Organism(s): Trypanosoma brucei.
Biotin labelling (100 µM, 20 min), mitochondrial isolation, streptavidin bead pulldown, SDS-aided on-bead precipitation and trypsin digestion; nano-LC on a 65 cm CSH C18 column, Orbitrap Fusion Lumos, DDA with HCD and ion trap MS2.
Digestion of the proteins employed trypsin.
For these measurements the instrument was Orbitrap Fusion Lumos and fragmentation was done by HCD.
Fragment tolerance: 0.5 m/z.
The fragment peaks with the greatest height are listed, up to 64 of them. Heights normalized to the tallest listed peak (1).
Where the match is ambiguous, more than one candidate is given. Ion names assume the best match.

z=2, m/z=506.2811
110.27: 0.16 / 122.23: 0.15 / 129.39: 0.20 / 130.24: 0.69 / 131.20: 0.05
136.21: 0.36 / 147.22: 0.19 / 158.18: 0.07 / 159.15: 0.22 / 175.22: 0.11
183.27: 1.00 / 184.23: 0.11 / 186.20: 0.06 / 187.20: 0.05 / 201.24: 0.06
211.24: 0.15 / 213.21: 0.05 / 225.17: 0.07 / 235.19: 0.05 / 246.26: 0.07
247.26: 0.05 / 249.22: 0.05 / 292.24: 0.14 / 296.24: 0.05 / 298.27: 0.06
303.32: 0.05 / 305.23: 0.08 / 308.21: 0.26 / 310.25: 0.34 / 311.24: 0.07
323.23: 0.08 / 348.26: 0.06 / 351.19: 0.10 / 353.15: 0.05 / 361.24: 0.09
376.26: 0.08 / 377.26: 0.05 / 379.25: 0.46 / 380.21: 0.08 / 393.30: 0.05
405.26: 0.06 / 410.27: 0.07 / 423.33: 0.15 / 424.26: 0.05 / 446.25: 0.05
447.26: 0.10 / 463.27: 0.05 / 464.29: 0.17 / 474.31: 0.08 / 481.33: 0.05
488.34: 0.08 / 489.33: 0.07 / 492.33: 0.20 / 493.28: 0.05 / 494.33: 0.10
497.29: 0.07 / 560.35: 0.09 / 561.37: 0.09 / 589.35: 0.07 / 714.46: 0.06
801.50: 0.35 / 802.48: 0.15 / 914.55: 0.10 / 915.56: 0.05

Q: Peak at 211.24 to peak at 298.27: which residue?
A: The gap comes to 87.03. The residue that fits is serine (S), residue mass 87.03.

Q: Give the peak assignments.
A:
- 147.22: y1 +K
- 310.25: y2 +Y
- 423.33: y3 +L
- 494.33: y4 +A
- 714.46: y6 +GY
- 801.50: y7 +S
- 914.55: y8 +I
- 211.24: b2 +PI
- 298.27: b3 +S
- 589.35: b6 +GYA
- 292.24: y2-18
- 405.26: y3-18
- 183.27: a2
- 136.21: immonium Y
- 424.26: y3 M+1
- 802.48: y7 M+1
- 915.56: y8 M+1

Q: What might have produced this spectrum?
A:
1. PISGYALYK, 99%